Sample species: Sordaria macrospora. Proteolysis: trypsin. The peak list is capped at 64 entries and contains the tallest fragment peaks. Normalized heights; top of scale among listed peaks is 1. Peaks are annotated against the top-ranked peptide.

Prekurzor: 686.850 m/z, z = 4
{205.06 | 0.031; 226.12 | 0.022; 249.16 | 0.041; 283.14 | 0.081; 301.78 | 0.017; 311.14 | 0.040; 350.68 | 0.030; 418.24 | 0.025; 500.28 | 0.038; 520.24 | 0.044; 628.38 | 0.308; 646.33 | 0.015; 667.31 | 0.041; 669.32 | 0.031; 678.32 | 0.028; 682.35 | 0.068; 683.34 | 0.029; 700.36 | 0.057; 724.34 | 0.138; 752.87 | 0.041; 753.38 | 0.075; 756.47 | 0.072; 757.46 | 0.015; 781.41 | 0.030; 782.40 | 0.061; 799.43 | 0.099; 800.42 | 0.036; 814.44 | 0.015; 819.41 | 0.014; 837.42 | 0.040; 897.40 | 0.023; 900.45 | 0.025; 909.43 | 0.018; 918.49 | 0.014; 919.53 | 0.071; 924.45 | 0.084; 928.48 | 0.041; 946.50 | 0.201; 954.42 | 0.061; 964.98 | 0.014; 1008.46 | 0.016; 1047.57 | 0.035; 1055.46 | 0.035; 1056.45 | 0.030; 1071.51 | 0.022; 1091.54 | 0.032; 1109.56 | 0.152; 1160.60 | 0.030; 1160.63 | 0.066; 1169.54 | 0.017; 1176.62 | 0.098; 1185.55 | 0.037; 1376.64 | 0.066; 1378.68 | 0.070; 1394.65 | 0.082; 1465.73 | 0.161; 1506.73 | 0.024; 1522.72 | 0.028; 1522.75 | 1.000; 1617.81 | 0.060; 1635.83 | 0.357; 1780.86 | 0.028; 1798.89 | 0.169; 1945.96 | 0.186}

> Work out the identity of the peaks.
418.24 [y3+ +RDK], 628.38 [y5+ +PI], 756.47 [y6+ +K], 919.53 [y7+ +Y], 1176.62 [y9+ +EQ], 646.33 [y10++ +D], 1378.68 [y11+ +S], 1465.73 [y12+ +S], 1522.75 [y13+ +G], 1635.83 [y14+ +L], 1798.89 [y15+ +Y], 1945.96 [y16+ +F], 682.35 [y17+++ +V], 700.36 [b6+], 350.68 [b6++], 799.43 [b7+ +V], 946.50 [b8+ +F], 1109.56 [b9+ +Y], 752.87 [y13-H2O++], 1617.81 [y14-H2O+], 964.98 [y16-NH3++], 226.12 [b2-H2O+], 683.34 [b6-NH3+], 781.41 [b7-H2O+], 782.40 [b7-NH3+], 1091.54 [b9-H2O+], 283.14 [internal FY-CO], 311.14 [internal FY], 753.38 [y13-H2O++ isotope]

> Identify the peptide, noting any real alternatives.
DKLQNTVFYLGSSDEQYKPIRDK
ID confidence: 99%
Likely co-fragmented peptide: STGGFSLGFGSSNR (2+), giving 520.24 [y5+], 667.31 [y6+], 724.34 [y7+], 837.42 [y8+], 924.45 [y9+]